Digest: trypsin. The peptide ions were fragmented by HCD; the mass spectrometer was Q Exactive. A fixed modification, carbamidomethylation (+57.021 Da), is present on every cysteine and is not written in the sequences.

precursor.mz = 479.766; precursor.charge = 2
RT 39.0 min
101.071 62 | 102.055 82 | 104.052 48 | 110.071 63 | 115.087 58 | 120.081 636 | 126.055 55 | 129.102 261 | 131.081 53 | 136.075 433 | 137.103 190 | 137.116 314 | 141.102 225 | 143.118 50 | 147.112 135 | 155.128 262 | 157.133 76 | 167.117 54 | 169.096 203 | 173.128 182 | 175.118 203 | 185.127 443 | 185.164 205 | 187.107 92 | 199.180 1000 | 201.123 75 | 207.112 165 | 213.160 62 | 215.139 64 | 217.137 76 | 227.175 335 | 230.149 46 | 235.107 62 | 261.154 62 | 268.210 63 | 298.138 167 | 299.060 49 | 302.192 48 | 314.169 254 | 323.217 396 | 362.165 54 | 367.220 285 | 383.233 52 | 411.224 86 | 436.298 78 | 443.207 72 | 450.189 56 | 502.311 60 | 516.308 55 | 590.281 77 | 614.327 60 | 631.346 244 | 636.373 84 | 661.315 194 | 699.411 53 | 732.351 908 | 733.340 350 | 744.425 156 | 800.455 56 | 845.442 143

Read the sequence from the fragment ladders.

Precursor m/z = 479.766, charge = 2+, neutral mass = 957.517 Da.

y series, reading in from the C-terminus, initial value water plus a proton (19.018):
y1 185.127: +166.109 = R(+10.01)
y2 314.169: +129.042 = E
y3 443.207: +129.038 = E
y4 590.281: +147.074 = F
y5 661.315: +71.034 = A
y6 732.351: +71.036 = A
y7 845.442: +113.091 = L/I
What is left from the last y ion to MH+: 113.08 = L/I

b ladder, read from the N-terminal end, beginning with a proton (1.007):
b2 227.175: +226.168 = perhaps L/I + L/I
b ion 516.308: +289.133 = residues left unassigned
The whole peptide (MH+ - H2O) lies 424.21 above the last b ion, matching residues left unassigned

The matched peptide is LLAAFEER(+10), calculated mass 957.516 Da. These steps cannot tell L from I.

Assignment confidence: 99%
Interpreted peaks: imm. E at 102.055 | imm. F at 120.081 | y1-H2O at 167.117 | y1 at 185.127 | a2 at 199.180 | b2 at 227.175 | y2 at 314.169 | y3 at 443.207 | b5 at 516.308 | y4 at 590.281 | y5 at 661.315 | y6 at 732.351 | y7 at 845.442